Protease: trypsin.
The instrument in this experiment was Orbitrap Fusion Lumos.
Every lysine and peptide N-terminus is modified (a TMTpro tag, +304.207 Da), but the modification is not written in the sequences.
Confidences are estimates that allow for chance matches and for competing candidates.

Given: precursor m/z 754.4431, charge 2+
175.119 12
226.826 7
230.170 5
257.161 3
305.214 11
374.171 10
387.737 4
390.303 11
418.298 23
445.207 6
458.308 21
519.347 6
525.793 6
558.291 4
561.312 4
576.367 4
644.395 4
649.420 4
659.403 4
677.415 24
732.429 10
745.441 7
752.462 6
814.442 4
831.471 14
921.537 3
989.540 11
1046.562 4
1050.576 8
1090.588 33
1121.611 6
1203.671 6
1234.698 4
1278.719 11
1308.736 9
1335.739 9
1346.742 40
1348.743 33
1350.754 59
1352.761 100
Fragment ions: 175.119: y1; 458.308: y4; 831.471: y7; 989.540: y9; 1090.588: y10; 418.298: b1; 519.347: b2; 576.367: b3; 677.415: b4; 921.537: b6; 1050.576: b7; 1121.611: b8; 1234.698: b9; 257.161: y2-NH3; 814.442: y7-NH3; 659.403: b4-H2O; 390.303: a1; 649.420: a4; 745.441: precursor-H2O 2+; 374.171: PFE internal; 445.207: PFEA internal; 558.291: PFEAL internal; 305.214: intact tag
Interpretation: ITGTPFEALVR (0.99)
Elemental formula: C63[13C]7H115N15[15N]2O19
Monoisotopic mass: 1506.8731 Da
Mass error: -0.9 ppm
Bonds covered: 9 of 10
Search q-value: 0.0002
Neutral mass: 1506.872 Da